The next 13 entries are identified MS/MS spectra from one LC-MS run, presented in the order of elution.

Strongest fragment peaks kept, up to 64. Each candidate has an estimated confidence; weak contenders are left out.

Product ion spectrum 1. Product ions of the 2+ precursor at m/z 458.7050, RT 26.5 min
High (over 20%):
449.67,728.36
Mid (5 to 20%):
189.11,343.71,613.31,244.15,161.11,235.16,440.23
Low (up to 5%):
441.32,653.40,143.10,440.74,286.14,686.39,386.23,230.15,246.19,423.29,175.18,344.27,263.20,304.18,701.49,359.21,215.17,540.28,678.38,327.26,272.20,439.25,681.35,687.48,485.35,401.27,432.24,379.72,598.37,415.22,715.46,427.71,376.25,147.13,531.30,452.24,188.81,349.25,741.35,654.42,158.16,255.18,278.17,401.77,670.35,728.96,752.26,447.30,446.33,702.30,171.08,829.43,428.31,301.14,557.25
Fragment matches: 613.31 y5, 728.36 y6, 189.11 b2, 304.18 b3, 432.24 y4-18, 286.14 b3-18, 161.11 a2, 439.25 a4, 540.28 a5, 449.67 p-18^2+
Top candidate: STDYTAMK (0.99)
PTMs: none | Taxon: Prymnesium parvum | Precursor neutral mass: 915.395 Da

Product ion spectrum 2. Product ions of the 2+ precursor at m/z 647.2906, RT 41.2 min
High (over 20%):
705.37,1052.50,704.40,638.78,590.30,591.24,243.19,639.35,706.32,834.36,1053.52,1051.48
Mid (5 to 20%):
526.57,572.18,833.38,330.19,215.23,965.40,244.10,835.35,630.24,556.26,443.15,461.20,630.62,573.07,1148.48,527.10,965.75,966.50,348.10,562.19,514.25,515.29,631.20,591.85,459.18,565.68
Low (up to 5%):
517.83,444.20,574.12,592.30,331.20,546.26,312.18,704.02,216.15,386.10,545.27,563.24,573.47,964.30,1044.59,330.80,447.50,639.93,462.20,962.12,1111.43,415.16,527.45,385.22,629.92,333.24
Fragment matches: 333.24 y3, 704.40 y6, 833.38 y7, 1051.48 y9, 526.57 y9^2+, 243.19 b2, 330.19 b3, 461.20 b4, 590.30 b5, 312.18 b3-18, 443.15 b4-18, 572.18 b5-18, 215.23 a2, 638.78 p-18^2+, 462.20 b4 isotope, 573.07 b5-18 isotope
Top candidate: LESMEPC(cam)NSVK (0.99)
PTMs: carbamidomethylation on C7 | Taxon: Prymnesium parvum | Precursor neutral mass: 1292.567 Da

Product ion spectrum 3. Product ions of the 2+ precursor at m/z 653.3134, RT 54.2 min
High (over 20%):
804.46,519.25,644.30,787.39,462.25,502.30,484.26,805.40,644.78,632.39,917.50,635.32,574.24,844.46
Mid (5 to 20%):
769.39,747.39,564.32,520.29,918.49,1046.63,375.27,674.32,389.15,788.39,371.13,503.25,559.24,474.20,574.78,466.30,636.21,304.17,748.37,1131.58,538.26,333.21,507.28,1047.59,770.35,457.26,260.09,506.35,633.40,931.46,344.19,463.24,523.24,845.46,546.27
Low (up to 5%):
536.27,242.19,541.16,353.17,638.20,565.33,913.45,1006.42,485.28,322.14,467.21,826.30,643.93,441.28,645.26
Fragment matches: 304.17 y2, 375.27 y3, 462.25 y4, 519.25 y5, 632.39 y6, 747.39 y7, 804.46 y8, 917.50 y9, 1046.63 y10, 574.24 y11^2+, 260.09 b3, 389.15 b4, 502.30 b5, 559.24 b6, 674.32 b7, 787.39 b8, 844.46 b9, 931.46 b10, 1131.58 b12, 242.19 b3-18, 371.13 b4-18, 484.26 b5-18, 769.39 b8-18, 913.45 b10-18, 474.20 a5, 644.30 p-18^2+, 463.24 y4 isotope, 503.25 b5 isotope, 520.29 y5 isotope, 633.40 y6 isotope, 748.37 y7 isotope, 770.35 b8-18 isotope, 788.39 b8 isotope, 805.40 y8 isotope, 845.46 b9 isotope, 918.49 y9 isotope, 1047.59 y10 isotope
Top candidate: SATELGDIGSAER (0.99)
PTMs: none | Taxon: Prymnesium parvum | Precursor neutral mass: 1304.612 Da

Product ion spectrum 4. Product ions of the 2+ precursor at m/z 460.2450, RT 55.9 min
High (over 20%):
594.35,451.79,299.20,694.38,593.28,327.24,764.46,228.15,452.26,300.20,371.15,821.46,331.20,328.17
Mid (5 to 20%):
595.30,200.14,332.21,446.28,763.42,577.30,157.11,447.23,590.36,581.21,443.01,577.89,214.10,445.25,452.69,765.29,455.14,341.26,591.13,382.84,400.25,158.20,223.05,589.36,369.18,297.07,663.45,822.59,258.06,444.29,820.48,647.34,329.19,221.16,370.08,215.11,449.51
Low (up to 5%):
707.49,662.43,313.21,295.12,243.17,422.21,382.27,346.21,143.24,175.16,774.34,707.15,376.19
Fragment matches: 331.20 y3, 446.28 y4, 593.28 y5, 763.42 y7, 382.27 y7^2+, 820.48 y8, 157.11 b2, 214.10 b3, 327.24 b4, 589.36 b6, 313.21 y3-18
Top candidate: VGGIFDPSK (0.99)
PTMs: none | Taxon: Prymnesium parvum | Precursor neutral mass: 918.475 Da

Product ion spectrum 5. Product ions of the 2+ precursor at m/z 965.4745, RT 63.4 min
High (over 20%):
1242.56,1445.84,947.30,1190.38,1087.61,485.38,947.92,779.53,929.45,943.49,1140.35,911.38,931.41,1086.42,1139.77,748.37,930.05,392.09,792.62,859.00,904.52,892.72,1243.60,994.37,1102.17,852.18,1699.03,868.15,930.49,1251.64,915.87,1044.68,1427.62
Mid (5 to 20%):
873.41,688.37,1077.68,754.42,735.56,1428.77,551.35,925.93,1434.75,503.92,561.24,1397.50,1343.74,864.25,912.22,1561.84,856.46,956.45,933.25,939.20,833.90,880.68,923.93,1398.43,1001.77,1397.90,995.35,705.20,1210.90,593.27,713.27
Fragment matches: 485.38 y5, 856.46 y9, 943.49 y10, 1044.68 y11, 1242.56 y13, 1343.74 y14, 873.41 y18^2+, 930.05 y19^2+, 688.37 b7, 1445.84 b15, 1699.03 b18, 1427.62 b15-18, 956.45 p-18^2+, 1243.60 y13 isotope, 1428.77 b15-18 isotope
Top candidate: AIEGTDTPTTSSGNLPGVGR (0.90)
PTMs: none | Taxon: Prymnesium parvum | Precursor neutral mass: 1928.934 Da

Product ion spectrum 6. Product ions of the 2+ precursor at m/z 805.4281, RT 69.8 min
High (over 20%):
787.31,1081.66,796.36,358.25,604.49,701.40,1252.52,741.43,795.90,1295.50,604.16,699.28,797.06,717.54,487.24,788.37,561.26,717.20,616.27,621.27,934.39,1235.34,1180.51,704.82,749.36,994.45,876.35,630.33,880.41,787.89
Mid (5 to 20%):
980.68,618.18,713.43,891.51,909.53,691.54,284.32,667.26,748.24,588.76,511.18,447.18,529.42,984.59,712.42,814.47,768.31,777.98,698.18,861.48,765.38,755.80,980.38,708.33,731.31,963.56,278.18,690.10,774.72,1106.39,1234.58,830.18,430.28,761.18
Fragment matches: 630.33 y6, 701.40 y7, 814.47 y8, 984.59 y10, 1081.66 y11, 741.43 y15^2+, 529.42 b6, 909.53 b10, 980.68 b11, 511.18 b6-18, 891.51 b10-18, 963.56 b11-17
Top candidate: AGGTNQPGILAPSDALK (0.90)
PTMs: none | Taxon: Prymnesium parvum | Precursor neutral mass: 1608.842 Da

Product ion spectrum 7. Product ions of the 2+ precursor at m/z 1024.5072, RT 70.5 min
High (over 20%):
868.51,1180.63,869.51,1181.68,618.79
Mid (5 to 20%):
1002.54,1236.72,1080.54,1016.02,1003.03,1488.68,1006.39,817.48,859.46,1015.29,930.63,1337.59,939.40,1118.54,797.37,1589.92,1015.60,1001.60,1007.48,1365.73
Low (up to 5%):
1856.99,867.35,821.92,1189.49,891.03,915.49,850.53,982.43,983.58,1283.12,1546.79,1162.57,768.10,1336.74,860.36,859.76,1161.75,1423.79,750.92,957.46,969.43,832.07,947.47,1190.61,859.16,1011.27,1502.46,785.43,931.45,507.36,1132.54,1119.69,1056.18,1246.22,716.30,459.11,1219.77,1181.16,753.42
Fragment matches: 797.37 y6, 868.51 y7, 1080.54 y9, 1236.72 y10, 618.79 y10^2+, 753.42 y13^2+, 1180.63 b12, 850.53 y7-18, 1488.68 y13-17, 1162.57 b12-18, 1856.99 b18-17, 1336.74 a14, 1015.60 p-18^2+, 869.51 y7 isotope
Top candidate: VVATATGPDRPDALTC(cam)FTR (0.90)
PTMs: carbamidomethylation on C16 | Taxon: Prymnesium parvum | Precursor neutral mass: 2047.000 Da

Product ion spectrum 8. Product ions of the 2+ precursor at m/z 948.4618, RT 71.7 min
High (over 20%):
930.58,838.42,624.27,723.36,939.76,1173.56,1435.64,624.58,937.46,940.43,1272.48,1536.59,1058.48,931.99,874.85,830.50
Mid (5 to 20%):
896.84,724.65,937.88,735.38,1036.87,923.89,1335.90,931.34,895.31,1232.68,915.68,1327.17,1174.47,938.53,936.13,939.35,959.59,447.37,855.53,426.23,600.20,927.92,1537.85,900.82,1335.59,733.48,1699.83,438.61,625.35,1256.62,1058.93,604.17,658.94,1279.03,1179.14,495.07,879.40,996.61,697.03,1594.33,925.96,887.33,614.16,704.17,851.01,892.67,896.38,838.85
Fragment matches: 624.27 y5, 723.36 y6, 838.42 y7, 937.46 y8, 1335.59 y12, 1536.59 y14, 1699.83 y15, 959.59 b9, 1058.48 b10, 1173.56 b11, 1272.48 b12, 1435.64 b13, 600.20 b6-18, 939.76 p-18^2+, 1174.47 b11 isotope
Top candidate: VPYSNGQNVVDVYSAQR (0.99)
PTMs: none | Taxon: Prymnesium parvum | Precursor neutral mass: 1894.909 Da

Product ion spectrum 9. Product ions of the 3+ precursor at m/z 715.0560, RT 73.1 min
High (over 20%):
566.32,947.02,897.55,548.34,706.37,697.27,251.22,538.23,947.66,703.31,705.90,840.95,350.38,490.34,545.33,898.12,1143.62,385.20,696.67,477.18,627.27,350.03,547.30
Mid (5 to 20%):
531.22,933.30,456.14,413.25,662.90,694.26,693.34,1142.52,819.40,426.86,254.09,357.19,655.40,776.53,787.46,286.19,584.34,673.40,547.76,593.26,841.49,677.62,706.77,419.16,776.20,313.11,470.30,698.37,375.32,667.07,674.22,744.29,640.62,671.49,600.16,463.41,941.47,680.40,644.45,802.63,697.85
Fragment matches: 545.33 y5, 644.45 y6, 662.90 y13^2+, 776.53 y15^2+, 840.95 y16^2+, 947.02 y18^2+, 677.62 y19^3+, 251.22 b2, 350.38 b3, 463.41 b4, 819.40 b7, 531.22 b10^2+, 566.32 b16^3+, 673.40 b6-18
Top candidate: LHVIEVQPGSRPEGVPPFGK (0.90)
PTMs: none | Taxon: Prymnesium parvum | Precursor neutral mass: 2142.146 Da

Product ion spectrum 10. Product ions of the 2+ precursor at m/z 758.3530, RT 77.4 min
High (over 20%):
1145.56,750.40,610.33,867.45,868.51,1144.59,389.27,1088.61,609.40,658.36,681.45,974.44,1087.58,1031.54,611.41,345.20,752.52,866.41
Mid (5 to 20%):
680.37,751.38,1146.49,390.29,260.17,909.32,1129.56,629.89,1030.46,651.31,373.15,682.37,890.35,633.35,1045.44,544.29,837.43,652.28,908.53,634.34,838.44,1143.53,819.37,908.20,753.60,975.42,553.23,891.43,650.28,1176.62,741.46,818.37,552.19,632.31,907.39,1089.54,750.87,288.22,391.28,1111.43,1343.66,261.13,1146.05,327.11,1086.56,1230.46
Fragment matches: 288.22 y2, 389.27 y3, 552.19 y4, 609.40 y5, 680.37 y6, 751.38 y7, 866.41 y8, 1086.56 y10, 1143.53 y11, 260.17 b3, 373.15 b4, 650.28 b7, 907.39 b10, 632.31 b7-18, 818.37 b9-18, 345.20 a4
Top candidate: SDGLGGYDAAGYTIR (0.90)
PTMs: none | Taxon: Prymnesium parvum | Precursor neutral mass: 1514.691 Da

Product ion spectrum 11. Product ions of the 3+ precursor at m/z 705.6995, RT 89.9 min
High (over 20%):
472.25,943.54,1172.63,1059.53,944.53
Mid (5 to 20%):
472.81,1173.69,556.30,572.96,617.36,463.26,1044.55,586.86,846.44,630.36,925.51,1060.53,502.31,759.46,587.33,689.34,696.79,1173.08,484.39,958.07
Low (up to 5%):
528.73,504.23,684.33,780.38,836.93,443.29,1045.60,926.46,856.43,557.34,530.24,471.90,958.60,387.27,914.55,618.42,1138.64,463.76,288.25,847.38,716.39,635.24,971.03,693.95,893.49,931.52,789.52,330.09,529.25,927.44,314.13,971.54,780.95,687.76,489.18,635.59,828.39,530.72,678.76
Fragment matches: 288.25 y2, 387.27 y3, 502.31 y4, 630.36 y5, 759.46 y6, 846.44 y7, 943.54 y8, 472.25 y8^2+, 528.73 y9^2+, 716.39 y12^2+, 780.38 y13^2+, 836.93 y14^2+, 893.49 y15^2+, 958.07 y16^2+, 330.09 b3, 443.29 b4, 556.30 b5, 684.33 b6, 1059.53 b9, 530.24 b9^2+, 1172.63 b10, 586.86 b10^2+, 914.55 b16^2+, 971.03 b17^2+, 484.39 y4-18, 925.51 y8-18, 557.34 b5 isotope, 847.38 y7 isotope, 944.53 y8 isotope, 1060.53 b9 isotope
Top candidate: AEELLKPDYLPSEQDVLR (0.99)
PTMs: none | Taxon: Prymnesium parvum | Precursor neutral mass: 2114.077 Da

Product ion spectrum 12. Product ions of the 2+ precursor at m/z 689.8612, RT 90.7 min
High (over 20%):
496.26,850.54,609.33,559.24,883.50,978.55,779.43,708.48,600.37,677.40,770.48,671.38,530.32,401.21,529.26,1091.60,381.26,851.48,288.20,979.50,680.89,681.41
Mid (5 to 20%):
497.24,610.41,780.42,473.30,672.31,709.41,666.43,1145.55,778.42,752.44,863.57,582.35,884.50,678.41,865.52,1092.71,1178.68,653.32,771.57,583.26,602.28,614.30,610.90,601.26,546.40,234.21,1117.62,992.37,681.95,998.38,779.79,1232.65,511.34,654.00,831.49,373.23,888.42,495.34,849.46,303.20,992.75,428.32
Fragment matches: 234.21 y2, 381.26 y3, 496.26 y4, 609.33 y5, 708.48 y6, 779.43 y7, 850.54 y8, 978.55 y9, 1091.60 y10, 546.40 y10^2+, 610.90 y11^2+, 288.20 b3, 401.21 b4, 529.26 b5, 600.37 b6, 671.38 b7, 770.48 b8, 883.50 b9, 1145.55 b11, 1232.65 b12, 511.34 b5-18, 582.35 b6-18, 653.32 b7-18, 752.44 b8-18, 865.52 b9-18, 373.23 a4, 1117.62 a11, 680.89 p-18^2+, 497.24 y4 isotope, 601.26 b6 isotope, 610.41 y5 isotope, 672.31 b7 isotope, 709.41 y6 isotope, 771.57 b8 isotope, 851.48 y8 isotope, 884.50 b9 isotope, 979.50 y9 isotope, 1092.71 y10 isotope
Top candidate: SAELQAAVLDFSK (0.99)
PTMs: none | Taxon: Prymnesium parvum | Precursor neutral mass: 1377.708 Da

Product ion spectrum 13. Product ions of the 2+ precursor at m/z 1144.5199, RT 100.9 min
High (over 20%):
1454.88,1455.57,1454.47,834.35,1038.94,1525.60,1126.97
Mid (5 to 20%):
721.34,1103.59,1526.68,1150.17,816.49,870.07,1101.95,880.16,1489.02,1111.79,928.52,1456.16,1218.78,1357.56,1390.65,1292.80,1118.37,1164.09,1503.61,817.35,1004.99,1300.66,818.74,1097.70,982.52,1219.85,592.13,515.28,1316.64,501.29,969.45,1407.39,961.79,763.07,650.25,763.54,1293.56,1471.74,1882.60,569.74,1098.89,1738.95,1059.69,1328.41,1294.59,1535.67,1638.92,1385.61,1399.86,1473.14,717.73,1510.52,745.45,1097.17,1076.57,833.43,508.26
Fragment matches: 1300.66 y11, 1357.56 y12, 1454.88 y13, 1525.60 y14, 1638.92 y15, 650.25 b5, 834.35 b7, 1059.69 b10, 1535.67 b14, 745.45 b6-18, 816.49 b7-18, 817.35 b7-18 isotope, 1526.68 y14 isotope
Top candidate: ELEYDLAPGAEEAM(ox)LAYMQK (0.90)
PTMs: oxidation on M14 | Taxon: Prymnesium parvum | Precursor neutral mass: 2287.025 Da

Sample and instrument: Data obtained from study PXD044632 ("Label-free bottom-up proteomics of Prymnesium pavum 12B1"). Taxon: Prymnesium parvum. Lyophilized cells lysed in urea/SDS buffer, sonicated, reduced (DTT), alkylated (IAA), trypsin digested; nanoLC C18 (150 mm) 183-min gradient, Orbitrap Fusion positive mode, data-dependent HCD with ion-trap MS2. Sample details: strain: 12B1; material: lyophilized cell pellet; extract: tryptic peptides (urea/SDS lysate). The proteins underwent trypsin digestion. Fragmentation was carried out by CID, with Orbitrap Fusion as the instrument. Fragment masses are of low resolution, good to about 0.5 m/z.